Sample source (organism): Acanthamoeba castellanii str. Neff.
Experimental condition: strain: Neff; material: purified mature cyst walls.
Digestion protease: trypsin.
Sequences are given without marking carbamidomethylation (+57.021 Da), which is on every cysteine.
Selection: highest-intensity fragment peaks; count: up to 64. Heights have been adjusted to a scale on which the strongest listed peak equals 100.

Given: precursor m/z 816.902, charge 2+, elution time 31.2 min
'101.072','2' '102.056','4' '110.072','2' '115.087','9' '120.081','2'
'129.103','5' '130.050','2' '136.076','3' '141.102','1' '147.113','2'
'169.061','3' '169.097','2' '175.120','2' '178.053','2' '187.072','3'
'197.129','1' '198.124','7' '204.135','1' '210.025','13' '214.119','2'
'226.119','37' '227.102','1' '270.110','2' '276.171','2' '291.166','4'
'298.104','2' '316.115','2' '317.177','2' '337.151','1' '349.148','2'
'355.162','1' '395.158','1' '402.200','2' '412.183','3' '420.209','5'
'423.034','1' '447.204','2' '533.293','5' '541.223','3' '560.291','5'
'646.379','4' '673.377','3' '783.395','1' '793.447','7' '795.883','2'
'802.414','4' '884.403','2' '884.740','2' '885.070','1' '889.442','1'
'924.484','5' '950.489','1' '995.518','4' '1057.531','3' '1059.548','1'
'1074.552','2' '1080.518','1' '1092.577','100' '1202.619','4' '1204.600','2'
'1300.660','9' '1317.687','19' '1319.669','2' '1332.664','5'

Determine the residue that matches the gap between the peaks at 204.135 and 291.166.
Gap 87.031: serine (S), residue mass 87.032.

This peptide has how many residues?
The peptide has 15 residues.

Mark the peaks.
101.072: immonium Q
102.056: a1+
120.081: immonium F
129.103: y1-H2O+
141.102: int PA-CO
147.113: y1+
169.061: b2-H2O+
169.097: int PA
187.072: b2+
198.124: int PQ-CO
204.135: y2+
226.119: int PQ
227.102: int EP
291.166: y3+
298.104: b3-H2O+
316.115: b3+
337.151: int EPQ-H2O
355.162: int EPQ
395.158: b4-H2O+
402.200: y4-H2O+
412.183: int GEPQ
420.209: y4+
447.204: int PAMF
533.293: y5+
541.223: b5+
560.291: int PAMFL
646.379: y6+
673.377: int PAMFLI
793.447: y7+
924.484: y8+
995.518: y9+
1092.577: y10+
1202.619: y11-H2O+
1300.660: y12-NH3+
1317.687: y12+

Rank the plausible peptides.
EGEPQPAMFLIESGK - 99%

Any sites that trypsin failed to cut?
No missed sites.

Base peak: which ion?
The signal at m/z 1092.577 is annotated y10+: the last 10 residues (PAMFLIESGK), charge 1+.